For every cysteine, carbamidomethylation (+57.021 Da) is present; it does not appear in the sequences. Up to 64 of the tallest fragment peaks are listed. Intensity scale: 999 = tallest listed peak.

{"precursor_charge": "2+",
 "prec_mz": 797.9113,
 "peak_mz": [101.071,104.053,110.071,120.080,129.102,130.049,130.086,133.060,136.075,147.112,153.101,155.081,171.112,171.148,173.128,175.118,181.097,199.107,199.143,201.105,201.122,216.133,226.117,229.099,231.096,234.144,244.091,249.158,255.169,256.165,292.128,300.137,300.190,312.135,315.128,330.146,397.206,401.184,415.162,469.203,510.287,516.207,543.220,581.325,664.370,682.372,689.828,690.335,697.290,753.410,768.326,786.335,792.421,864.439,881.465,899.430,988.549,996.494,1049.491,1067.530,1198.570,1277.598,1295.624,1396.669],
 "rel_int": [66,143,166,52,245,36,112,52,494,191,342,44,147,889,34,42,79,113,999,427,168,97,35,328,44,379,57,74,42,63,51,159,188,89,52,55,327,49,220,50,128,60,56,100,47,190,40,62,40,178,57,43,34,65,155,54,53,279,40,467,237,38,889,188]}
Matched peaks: 147.112: y_1 +K, 234.144: y_2 +S, 397.206: y_3 +Y, 510.287: y_4 +L, 581.325: y_5 +A, 682.372: y_6 +T, 753.410: y_7 +A, 881.465: y_8 +Q, 996.494: y_9 +D, 1067.530: y_10 +A, 1198.570: y_11 +M, 1295.624: y_12 +P, 1396.669: y_13 +T, 199.143: b_2 +VV, 300.190: b_3 +T, 129.102: y_1-H2O, 130.086: y_1-NH3, 216.133: y_2-H2O, 864.439: y_8-NH3, 689.828: y_13-H2O++, 171.148: a_2, 171.112: internal TP-CO, 173.128: internal VT-CO, 181.097: internal TP-H2O, 199.107: internal TP, 201.105: internal PM-CO, 201.122: internal VT, 229.099: internal PM, 244.091: internal DQ, 300.137: internal PMA, 312.135: internal TPM-H2O, 315.128: internal ADQ, 330.146: internal TPM, 401.184: internal TPMA, 415.162: internal PMAD, 543.220: internal PMADQ, 101.071: imm. Q, 104.053: imm. M, 136.075: imm. Y, 690.335: y_13-H2O++ iso1
Candidates:
1) VVTPMADQATALYSK | 0.99
Chemical formula: C70H115N17O23S
Precursor error: +0.5 ppm
Explained intensity: 85%
Bond coverage: 13 of 14

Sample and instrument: The digestion used trypsin. Spectrometer: Q Exactive. Fragment m/z values are singly charged equivalents where a charge could be assigned, and as recorded otherwise.